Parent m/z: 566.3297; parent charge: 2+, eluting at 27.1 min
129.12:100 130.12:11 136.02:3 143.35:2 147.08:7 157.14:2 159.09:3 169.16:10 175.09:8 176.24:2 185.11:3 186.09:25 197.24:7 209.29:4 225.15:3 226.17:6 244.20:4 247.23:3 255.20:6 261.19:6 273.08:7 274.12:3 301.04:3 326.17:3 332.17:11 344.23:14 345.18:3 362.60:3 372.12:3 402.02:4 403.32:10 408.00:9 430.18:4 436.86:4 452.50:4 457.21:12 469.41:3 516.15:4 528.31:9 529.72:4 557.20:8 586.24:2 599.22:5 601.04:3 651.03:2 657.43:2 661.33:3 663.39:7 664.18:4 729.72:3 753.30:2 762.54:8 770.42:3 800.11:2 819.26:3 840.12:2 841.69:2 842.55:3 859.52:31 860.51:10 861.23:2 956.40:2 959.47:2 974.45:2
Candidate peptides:
1. SGKPVFLAANK (prob. 0.99)
Molecular formula: C52H86N14O14 | Error: +0.0 ppm | Explained intensity: 49% | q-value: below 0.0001 | Source protein: GTPase Der (engA, I7FF59) | Residues the ladder does not order: S1-K3, F6-L7
Fragment assignments: 129.12: y1-H2O | 859.52: y8 | 332.17: y3 | 403.32: y4 | 860.51: y8 13C | 762.54: y7 | 557.20: precursor-H2O++ | 663.39: y6 | 273.08: b3 | 147.08: y1 | 255.20: b3-H2O | 261.19: y2 | 244.20: y2-NH3 | 469.41: b5 | 842.55: y8-NH3

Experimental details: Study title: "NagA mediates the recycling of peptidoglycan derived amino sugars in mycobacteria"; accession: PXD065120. The analysed material came from Mycolicibacterium smegmatis. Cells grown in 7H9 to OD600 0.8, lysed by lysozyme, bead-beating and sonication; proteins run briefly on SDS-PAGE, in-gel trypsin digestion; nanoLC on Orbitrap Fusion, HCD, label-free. Sample details: material: whole cells; medium: Middlebrook 7H9; time: mid-exponential phase (OD600 0.8); genotype: wild type. Proteins were subjected to digestion with trypsin. Instrument | Orbitrap Fusion. MS2 resolution: low (0.5 m/z tolerance).